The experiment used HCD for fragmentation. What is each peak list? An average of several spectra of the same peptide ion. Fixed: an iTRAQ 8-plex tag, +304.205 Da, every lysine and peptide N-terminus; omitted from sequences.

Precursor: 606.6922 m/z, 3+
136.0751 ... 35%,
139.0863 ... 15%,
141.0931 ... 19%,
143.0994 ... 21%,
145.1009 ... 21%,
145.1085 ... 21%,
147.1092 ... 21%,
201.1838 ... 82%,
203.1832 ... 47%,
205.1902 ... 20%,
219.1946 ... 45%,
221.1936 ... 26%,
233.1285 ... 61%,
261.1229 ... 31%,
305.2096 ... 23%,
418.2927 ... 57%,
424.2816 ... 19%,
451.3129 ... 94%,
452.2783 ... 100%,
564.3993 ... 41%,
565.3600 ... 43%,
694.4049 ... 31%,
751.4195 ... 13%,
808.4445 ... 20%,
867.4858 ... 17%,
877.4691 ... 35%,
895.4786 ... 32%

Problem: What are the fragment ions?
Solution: Y immonium 136.0751, PY-CO internal 233.1285, PY internal 261.1229, whole tag 305.2096, a1 424.2816, y1 451.3129, b1 452.2783, y2 564.3993, b2 565.3600, b3 694.4049, b4 751.4195, b5 808.4445, a6 867.4858, b6-H2O 877.4691, b6 895.4786

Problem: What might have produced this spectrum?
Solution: FIEGGSPYVLK, 99%

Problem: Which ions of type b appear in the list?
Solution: b1, b2, b3, b4, b5 and b6.

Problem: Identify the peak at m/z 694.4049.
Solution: The peak at m/z 694.4049 is assigned to b3, which represents the first 3 residues (FIE), charge 1+.

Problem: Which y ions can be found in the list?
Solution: y1 and y2.